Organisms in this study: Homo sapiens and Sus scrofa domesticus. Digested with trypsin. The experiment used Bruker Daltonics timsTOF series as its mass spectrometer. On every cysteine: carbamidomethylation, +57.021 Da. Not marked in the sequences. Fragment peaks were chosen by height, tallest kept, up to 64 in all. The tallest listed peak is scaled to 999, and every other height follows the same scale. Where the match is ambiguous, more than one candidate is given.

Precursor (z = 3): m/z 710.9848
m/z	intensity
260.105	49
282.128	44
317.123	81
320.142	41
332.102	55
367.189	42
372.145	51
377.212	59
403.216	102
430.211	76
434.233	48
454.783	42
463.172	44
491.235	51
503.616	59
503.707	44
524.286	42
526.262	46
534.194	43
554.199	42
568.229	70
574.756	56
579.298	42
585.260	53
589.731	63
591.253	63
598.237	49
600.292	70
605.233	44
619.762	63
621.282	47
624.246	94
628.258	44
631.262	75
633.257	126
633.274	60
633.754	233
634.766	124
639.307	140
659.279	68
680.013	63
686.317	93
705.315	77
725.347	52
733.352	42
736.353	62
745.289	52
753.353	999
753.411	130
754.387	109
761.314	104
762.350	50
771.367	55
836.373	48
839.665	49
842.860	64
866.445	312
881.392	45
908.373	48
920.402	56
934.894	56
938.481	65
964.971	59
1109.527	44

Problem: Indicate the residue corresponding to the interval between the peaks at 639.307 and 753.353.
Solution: Taking the difference yields 114.046, in agreement with asparagine (N), residue mass 114.043.

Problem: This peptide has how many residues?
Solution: It has 19 residues.

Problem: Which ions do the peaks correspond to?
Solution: 753.353 [y6], 866.445 [y7], 639.307 [y5], 761.314 [b7], 317.123 [b3], 705.315 [prec-NH3^3], 430.211 [b4], 842.860 [y15-NH3^2], 377.212 [y3], 332.102 [int(CGN)], 771.367 [y14^2], 762.350 [y14-H2O^2], 260.105 [b2], 908.373 [b8], 526.262 [y9^2], 524.286 [y4]

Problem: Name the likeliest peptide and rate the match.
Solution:
#1 VCGLCGNFDGNALNDFTTR	99%

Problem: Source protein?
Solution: Mucin 5AC, oligomeric mucus/gel-forming (MUC5AC, A0A8W4FM62, Sus scrofa), residues 994 to 1012; number of other genes with the same peptide: 6.